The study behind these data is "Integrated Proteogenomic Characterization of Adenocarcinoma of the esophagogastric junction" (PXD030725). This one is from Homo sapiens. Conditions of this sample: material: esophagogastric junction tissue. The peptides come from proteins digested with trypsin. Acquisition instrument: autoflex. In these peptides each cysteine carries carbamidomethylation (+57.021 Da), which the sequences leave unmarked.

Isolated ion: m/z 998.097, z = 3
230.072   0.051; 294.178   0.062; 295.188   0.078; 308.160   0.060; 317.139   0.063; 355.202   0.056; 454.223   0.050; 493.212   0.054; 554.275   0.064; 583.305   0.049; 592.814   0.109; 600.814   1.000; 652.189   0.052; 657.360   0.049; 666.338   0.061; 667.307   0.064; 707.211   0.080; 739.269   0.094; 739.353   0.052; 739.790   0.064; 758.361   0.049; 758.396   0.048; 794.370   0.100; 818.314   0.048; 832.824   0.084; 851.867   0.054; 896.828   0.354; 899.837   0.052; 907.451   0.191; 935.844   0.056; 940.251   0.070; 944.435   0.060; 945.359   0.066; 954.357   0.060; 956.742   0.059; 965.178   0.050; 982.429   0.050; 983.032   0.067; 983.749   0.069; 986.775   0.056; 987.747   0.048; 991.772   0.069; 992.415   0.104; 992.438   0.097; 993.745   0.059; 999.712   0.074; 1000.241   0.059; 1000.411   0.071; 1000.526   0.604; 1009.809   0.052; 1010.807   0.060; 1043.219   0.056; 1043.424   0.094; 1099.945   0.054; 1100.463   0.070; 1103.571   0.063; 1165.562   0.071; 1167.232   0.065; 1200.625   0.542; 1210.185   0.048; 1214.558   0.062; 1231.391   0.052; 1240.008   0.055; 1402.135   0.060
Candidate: unassigned